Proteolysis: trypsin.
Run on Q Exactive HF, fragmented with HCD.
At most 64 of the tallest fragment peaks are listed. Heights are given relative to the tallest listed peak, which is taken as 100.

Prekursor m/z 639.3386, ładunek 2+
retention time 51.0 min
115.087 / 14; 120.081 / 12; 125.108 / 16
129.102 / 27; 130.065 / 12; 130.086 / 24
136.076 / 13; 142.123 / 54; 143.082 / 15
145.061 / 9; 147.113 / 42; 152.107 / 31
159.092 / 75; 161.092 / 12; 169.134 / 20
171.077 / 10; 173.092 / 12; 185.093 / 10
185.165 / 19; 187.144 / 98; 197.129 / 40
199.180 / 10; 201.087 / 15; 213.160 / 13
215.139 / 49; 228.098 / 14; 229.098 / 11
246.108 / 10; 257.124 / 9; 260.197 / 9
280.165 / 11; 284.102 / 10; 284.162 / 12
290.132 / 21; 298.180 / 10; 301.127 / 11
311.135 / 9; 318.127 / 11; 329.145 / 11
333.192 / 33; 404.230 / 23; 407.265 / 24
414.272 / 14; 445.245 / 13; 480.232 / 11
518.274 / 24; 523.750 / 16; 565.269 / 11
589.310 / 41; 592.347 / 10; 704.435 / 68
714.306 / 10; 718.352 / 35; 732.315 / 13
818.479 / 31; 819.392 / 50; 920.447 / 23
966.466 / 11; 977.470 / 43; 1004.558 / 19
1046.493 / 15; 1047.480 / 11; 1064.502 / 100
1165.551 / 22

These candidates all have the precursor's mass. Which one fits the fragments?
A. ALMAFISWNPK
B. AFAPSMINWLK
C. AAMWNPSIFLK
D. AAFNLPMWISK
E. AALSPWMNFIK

C
Per candidate, the matched b and y ions number 1 for A, 3 for B, 7 for C, 2 for D and 4 for E.

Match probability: 99%
Annotation: {"115.087": "a2", "120.081": "Imm-F", "129.102": "y1-H2O", "130.086": "y1-NH3", "143.082": "b2", "147.113": "y1", "159.092": "Imm-W", "260.197": "y2", "407.265": "y3", "445.245": "PSIF internal", "704.435": "y6", "818.479": "y7", "1004.558": "y8"}